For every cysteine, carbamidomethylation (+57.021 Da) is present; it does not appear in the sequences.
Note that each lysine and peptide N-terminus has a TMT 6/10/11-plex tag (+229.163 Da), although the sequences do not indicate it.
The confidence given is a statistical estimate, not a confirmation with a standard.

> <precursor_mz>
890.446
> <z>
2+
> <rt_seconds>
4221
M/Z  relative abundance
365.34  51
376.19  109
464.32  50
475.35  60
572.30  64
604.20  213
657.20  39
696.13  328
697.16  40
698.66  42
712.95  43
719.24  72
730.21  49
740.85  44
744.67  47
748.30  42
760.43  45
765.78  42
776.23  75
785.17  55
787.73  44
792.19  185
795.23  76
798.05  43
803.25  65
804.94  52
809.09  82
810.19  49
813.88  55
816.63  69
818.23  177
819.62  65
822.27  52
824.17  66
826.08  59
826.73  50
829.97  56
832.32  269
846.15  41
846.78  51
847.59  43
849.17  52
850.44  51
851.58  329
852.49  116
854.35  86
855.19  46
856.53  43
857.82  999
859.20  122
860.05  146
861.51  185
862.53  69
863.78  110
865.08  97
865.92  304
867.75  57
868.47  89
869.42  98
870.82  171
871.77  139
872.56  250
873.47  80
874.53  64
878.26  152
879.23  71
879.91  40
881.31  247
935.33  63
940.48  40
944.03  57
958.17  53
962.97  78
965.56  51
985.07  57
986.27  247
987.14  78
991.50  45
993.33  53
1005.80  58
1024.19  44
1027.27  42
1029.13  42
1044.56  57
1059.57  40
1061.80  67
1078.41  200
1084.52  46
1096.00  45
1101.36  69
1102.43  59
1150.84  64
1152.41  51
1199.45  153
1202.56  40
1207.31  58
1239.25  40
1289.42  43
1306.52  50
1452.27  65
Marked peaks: 696.13 -> b4, 881.31 -> prec-18^2, 986.27 -> y7-98, 604.20 -> y3, 1078.41 -> b8-98, 818.23 -> y5, 1199.45 -> y8, 376.19 -> y1, 987.14 -> y7-98 13C, 795.23 -> b5, 719.24 -> y4, 1101.36 -> y8-98, 475.35 -> y2, 1102.43 -> y8-98 13C, 1207.31 -> b9-98, 1306.52 -> b10-98, 1084.52 -> y7, 1289.42 -> y10-98, 697.16 -> b4 13C, 1202.56 -> y9-98
Interpretation: YSTDVS[+79.9663]VDEVK - 0.98
Chemical formula: C69[13C]8H125N14[15N]2O29P
Theoretical neutral mass: 1778.8745 Da
Explained intensity: 25%
Bond coverage: 8 of 10
Source protein: Glutamate dehydrogenase 1, mitochondrial (Glud1, P26443)
Species: Mus musculus
Measured neutral mass: 1778.877 Da

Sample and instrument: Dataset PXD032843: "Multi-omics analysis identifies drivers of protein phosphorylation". The sample is from Mus musculus. Conditions of this sample: strain: Collaborative Cross strains (mixed in multiplex); material: liver; treatment: fasted 6 hours; extract: Fe-NTA phosphopeptide enrichment; multiplexed samples: male and female mice of 58 Collaborative Cross strains plus pooled reference. Protease: trypsin. The fragments were produced by CID. The fragment scans are low resolution (about ±0.5 m/z).